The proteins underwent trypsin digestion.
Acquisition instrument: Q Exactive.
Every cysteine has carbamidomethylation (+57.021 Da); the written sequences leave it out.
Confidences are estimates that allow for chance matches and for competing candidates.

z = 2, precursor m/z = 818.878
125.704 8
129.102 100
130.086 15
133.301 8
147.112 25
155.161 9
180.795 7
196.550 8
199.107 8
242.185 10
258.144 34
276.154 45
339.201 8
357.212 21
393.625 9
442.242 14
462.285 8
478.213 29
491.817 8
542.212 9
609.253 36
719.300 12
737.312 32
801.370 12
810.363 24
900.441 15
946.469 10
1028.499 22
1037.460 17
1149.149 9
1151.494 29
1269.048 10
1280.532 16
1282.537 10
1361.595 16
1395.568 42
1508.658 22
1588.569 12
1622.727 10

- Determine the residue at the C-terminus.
  Lysine [K].

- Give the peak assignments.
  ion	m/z
y1	147.112
y2	276.154
y4	478.213
y5	609.253
y6	737.312
y9	1037.460
y10	1151.494
y11	1280.532
y12	1395.568
y13	1508.658
b2	242.185
b3	357.212
b7	801.370
b8	900.441
b9	1028.499
b12	1361.595
y1-H2O	129.102
y1-NH3	130.086
y2-H2O	258.144
y6-H2O	719.300
b3-H2O	339.201
precursor-NH3++	810.363

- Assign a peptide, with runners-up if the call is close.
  {"KLDENSNVQMSDEK": "99%"}

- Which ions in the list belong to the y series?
  y1, y2, y4, y5, y6, y9, y10, y11, y12 and y13.

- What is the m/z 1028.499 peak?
  Ion: b9. m/z: 1028.499. Corresponds to the first 9 residues (KLDENSNVQ), charge 1+.

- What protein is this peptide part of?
  Cytochrome P450 1A1 (cyp1a1, O42457), residues 298 to 311.

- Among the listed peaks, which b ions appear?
  b2, b3, b7, b8, b9 and b12.